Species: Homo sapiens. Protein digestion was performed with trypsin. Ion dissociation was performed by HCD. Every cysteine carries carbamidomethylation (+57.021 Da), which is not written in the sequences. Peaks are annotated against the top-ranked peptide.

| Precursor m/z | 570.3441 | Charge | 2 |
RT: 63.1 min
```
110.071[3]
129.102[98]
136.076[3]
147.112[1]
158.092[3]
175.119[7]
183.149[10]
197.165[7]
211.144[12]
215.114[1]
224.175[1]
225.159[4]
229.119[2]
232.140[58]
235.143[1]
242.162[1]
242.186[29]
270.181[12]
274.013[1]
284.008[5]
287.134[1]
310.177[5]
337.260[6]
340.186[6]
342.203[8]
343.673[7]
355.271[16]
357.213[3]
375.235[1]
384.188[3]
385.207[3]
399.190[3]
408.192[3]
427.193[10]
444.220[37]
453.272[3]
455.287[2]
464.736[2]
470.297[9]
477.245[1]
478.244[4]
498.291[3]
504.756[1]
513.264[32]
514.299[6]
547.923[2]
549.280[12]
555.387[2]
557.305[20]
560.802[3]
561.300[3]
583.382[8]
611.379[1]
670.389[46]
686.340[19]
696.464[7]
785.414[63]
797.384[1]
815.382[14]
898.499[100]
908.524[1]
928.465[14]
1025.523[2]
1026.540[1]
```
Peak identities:
158.09	y1-NH3
175.12	y1
183.15	int(LP-CO)
211.14	int(LP)
215.11	y2-NH3
224.18	b2-H2O
225.16	b2-NH3
229.12	int(ID)
232.14	y2
242.19	b2
337.26	b3-H2O
342.20	int(IDL)
355.27	b3
357.21	int(KID)
427.19	y4-NH3
444.22	y4
453.27	b4-NH3
455.29	int(IDLL)
470.30	b4
555.39	a5
557.31	y5
583.38	b5
670.39	y6
696.46	b6
785.41	y7
898.50	y8
Candidate: LKIDLLPDGR
Confidence: confident
Elemental formula: C51H90N14O15
Precursor mass error: +2.3 ppm
Backbone bonds with an ion: 7 of 9
Protein: Transcription initiation factor TFIID subunit 7-like (TAF7L, Q5H9L4)
Position in protein: 129-138
Precursor neutral mass: 1138.674 Da
Order taken from the database: L1-K2, P7-D8